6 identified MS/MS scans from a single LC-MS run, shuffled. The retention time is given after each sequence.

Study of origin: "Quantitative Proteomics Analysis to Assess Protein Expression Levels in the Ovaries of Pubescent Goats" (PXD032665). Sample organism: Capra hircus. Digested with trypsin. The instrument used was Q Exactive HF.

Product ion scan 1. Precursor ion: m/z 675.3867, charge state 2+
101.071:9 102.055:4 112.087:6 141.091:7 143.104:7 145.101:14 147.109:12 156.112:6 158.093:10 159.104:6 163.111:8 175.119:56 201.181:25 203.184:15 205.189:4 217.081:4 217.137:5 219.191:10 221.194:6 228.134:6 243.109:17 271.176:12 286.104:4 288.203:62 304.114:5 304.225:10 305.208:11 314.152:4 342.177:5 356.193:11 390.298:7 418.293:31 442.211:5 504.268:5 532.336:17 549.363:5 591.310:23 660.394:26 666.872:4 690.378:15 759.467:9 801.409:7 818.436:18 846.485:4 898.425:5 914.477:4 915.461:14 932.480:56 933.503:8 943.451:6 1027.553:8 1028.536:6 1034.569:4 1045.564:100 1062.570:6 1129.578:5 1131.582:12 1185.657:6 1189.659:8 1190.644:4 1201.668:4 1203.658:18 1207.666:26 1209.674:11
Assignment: (itraq8)-LNQVSSEIR (99%)
Assignments:
| m/z | ion |
|---|---|
| 101.07 | imm Q |
| 102.06 | imm E |
| 112.09 | imm R-NH3 |
| 158.09 | y1-NH3 |
| 175.12 | y1 |
| 217.08 | int. SE |
| 228.13 | int. QV |
| 243.11 | int. NQ |
| 271.18 | y2-NH3 |
| 286.10 | int. SSE-H2O |
| 288.20 | y2 |
| 304.11 | int. SSE |
| 342.18 | int. NQV |
| 390.30 | a1 |
| 418.29 | b1 |
| 532.34 | b2 |
| 591.31 | y5 |
| 660.39 | b3 |
| 666.87 | precursor-NH3++ |
| 690.38 | y6 |
| 759.47 | b4 |
| 801.41 | y7-NH3 |
| 818.44 | y7 |
| 914.48 | y8-H2O |
| 915.46 | y8-NH3 |
| 932.48 | y8 |
| 1062.57 | b7 |
Eluted at 36.4 min

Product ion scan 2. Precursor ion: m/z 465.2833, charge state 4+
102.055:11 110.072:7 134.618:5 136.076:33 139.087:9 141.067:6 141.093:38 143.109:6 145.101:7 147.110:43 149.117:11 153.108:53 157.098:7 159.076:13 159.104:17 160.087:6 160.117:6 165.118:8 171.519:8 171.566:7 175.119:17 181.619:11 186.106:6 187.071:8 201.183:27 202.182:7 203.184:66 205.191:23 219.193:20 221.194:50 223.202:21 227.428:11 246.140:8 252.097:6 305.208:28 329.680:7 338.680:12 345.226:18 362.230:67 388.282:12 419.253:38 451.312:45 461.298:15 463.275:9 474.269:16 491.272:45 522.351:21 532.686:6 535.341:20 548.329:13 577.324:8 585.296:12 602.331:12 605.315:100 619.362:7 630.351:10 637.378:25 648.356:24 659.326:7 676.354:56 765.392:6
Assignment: (itraq8)-GENALK(itraq8)DAK(itraq8) (99%)
Assignments:
| m/z | ion |
|---|---|
| 102.06 | imm E |
| 305.21 | whole tag |
| 362.23 | b1 |
| 451.31 | y1 |
| 463.28 | a2 |
| 491.27 | b2 |
| 522.35 | y2 |
| 535.34 | y4++ |
| 577.32 | a3 |
| 605.32 | b3 |
| 619.36 | y3-H2O |
| 637.38 | y3 |
| 648.36 | a4 |
| 659.33 | b4-NH3 |
| 676.35 | b4 |
Eluted at 25.9 min

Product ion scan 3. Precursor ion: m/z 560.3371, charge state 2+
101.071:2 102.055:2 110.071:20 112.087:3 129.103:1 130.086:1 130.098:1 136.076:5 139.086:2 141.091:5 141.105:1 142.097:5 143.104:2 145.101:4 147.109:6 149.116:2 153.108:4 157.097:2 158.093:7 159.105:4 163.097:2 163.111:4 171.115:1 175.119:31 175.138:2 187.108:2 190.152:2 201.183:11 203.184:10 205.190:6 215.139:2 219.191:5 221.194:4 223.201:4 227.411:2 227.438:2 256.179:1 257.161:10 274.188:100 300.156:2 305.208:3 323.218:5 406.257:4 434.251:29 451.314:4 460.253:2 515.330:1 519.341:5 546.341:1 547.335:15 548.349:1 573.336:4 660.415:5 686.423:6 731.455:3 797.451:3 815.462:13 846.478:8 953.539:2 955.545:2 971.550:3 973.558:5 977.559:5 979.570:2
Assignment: (itraq8)-EIIADVR (99%)
Assignments:
| m/z | ion |
|---|---|
| 102.06 | imm E |
| 112.09 | imm R-NH3 |
| 158.09 | y1-NH3 |
| 175.12 | y1 |
| 257.16 | y2-NH3 |
| 274.19 | y2 |
| 300.16 | int. IAD |
| 406.26 | a1 |
| 434.25 | b1 |
| 460.25 | y4 |
| 519.34 | a2 |
| 547.34 | b2 |
| 573.34 | y5 |
| 660.42 | b3 |
| 686.42 | y6 |
| 731.46 | b4 |
| 846.48 | b5 |
Eluted at 35.7 min

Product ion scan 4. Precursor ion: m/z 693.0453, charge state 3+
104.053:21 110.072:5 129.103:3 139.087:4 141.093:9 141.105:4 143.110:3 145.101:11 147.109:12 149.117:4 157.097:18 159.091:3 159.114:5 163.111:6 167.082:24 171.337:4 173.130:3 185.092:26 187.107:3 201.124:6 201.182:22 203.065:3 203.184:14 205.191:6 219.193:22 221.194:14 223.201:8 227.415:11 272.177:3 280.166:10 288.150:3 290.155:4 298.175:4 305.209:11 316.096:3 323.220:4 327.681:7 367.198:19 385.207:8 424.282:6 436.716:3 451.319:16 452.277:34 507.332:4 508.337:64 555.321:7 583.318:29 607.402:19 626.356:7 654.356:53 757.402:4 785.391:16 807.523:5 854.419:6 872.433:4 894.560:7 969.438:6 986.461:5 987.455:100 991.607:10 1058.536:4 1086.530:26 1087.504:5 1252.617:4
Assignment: (itraq8)-FMAMSDVPSLSVGK(itraq8) (99%)
Assignments:
| m/z | ion |
|---|---|
| 104.05 | imm M |
| 129.10 | int. VG-CO |
| 157.10 | int. VG |
| 159.11 | int. SV-CO |
| 167.08 | int. PS-H2O |
| 173.13 | int. SL-CO |
| 185.09 | int. PS |
| 187.11 | int. SV |
| 201.12 | int. SL |
| 203.07 | int. SD |
| 280.17 | int. PSL-H2O |
| 298.18 | int. PSL |
| 385.21 | int. PSLS |
| 424.28 | a1 |
| 451.32 | y1 |
| 452.28 | b1 |
| 508.34 | y2 |
| 555.32 | a2 |
| 583.32 | b2 |
| 607.40 | y3 |
| 626.36 | a3 |
| 654.36 | b3 |
| 757.40 | a4 |
| 785.39 | b4 |
| 807.52 | y5 |
| 854.42 | b5-H2O |
| 872.43 | b5 |
| 894.56 | y6 |
| 969.44 | b6-H2O |
| 987.46 | b6 |
| 991.61 | y7 |
| 1086.53 | b7 |
| 1252.62 | b9-H2O |
Eluted at 52.8 min

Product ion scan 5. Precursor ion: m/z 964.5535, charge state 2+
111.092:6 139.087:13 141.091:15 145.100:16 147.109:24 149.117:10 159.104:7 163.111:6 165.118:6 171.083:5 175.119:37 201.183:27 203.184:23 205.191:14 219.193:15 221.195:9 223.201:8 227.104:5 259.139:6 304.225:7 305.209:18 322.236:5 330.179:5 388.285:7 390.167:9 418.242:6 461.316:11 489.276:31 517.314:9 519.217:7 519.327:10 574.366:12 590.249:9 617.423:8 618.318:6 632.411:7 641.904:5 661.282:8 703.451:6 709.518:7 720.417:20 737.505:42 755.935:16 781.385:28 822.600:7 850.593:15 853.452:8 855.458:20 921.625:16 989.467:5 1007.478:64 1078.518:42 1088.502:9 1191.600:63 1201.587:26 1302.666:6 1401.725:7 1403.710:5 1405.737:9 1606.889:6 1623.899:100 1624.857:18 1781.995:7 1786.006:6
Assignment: (itraq8)-K(itraq8)LAPEYEAAATR (99%)
Assignments:
| m/z | ion |
|---|---|
| 175.12 | y1 |
| 259.14 | y2-NH3 |
| 305.21 | whole tag |
| 330.18 | y3-NH3 |
| 390.17 | int. PEY |
| 418.24 | y4 |
| 489.28 | y5 |
| 618.32 | y6 |
| 661.28 | int. PEYEAA |
| 709.52 | a1 |
| 720.42 | b7++ |
| 737.51 | b1 |
| 755.94 | b8++ |
| 781.39 | y7 |
| 822.60 | a2 |
| 850.59 | b2 |
| 921.63 | b3 |
| 989.47 | y9-H2O |
| 1007.48 | y9 |
| 1078.52 | y10 |
| 1191.60 | y11 |
Eluted at 31.1 min

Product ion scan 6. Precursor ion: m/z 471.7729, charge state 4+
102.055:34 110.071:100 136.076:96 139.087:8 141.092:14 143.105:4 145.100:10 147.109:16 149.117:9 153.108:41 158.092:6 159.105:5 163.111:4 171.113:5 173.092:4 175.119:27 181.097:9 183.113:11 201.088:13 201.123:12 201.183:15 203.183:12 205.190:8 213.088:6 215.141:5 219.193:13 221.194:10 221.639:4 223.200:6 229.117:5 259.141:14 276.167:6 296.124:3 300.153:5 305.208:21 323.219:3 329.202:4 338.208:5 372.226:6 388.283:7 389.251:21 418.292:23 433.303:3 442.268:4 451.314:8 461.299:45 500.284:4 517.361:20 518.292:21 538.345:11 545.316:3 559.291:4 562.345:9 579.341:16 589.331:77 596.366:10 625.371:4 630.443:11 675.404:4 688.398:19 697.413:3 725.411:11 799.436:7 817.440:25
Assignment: (itraq8)-IVLHPDTEHSK(itraq8) (99%)
Assignments:
| m/z | ion |
|---|---|
| 102.06 | imm E |
| 110.07 | imm H |
| 305.21 | whole tag |
| 329.20 | y3-H2O++ |
| 338.21 | y3++ |
| 418.29 | b1 |
| 433.30 | y1-H2O |
| 451.31 | y1 |
| 517.36 | b2 |
| 538.35 | y2 |
| 559.29 | y7++ |
| 630.44 | b3 |
| 675.40 | y3 |
Eluted at 28.1 min